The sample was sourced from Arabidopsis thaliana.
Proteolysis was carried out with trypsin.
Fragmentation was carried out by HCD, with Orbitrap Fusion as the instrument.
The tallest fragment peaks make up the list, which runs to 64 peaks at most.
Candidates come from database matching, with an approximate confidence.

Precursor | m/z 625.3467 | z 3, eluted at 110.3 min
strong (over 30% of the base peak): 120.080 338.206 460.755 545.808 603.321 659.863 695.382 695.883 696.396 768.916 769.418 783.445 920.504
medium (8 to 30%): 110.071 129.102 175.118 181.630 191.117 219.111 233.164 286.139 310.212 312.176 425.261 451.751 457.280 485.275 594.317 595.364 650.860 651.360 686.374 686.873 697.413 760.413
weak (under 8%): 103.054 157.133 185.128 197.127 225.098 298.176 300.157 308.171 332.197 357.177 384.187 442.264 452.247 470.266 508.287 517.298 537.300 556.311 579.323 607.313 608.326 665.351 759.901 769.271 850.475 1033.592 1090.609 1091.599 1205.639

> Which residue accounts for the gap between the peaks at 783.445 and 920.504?
A gap of 137.059 fits histidine (H), residue mass 137.059.

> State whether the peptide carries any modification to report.
Affirmative: cyclisation to pyroglutamate on the N-terminus.

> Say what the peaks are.
y1+ 175.118
y2+ 312.176
y3+ 425.261
y5+ 595.364
y7+ 783.445
y8+ 920.504
y8++ 460.755
y9+ 1033.592
y9++ 517.298
y10+ 1090.609
y10++ 545.808
y11+ 1205.639
y11++ 603.321
y12++ 659.863
y13++ 695.382
y14++ 768.916
b3+ 338.206
b4+ 485.275
b5+ 556.311
y8-H2O++ 451.751
y8-NH3++ 452.247
y9-H2O++ 508.287
y11-H2O++ 594.317
y12-H2O++ 650.860
y13-H2O++ 686.374
y13-NH3++ 686.873
a2+ 197.127
a3+ 310.212
a4+ 457.280
AL-CO internal 157.133
AL internal 185.128
FA-CO internal 191.117
FA internal 219.111
HS internal 225.098
LDG internal 286.139
ALD internal 300.157
GLH internal 308.171
LFA internal 332.197
ALDG internal 357.177
imm(H) 110.071
imm(F) 120.080
y12-H2O++ isotope 651.360
y13++ isotope 695.883
y14++ isotope 769.418

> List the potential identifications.
[-17.0265]-QLLFALDGLHSTGIIHR
ID confidence: very high

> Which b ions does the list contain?
b3, b4 and b5.

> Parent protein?
Serine/threonine-protein kinase STN7, chloroplastic (STN7, Q9S713), residues 262 to 278 (other genes whose proteins hold it: 1).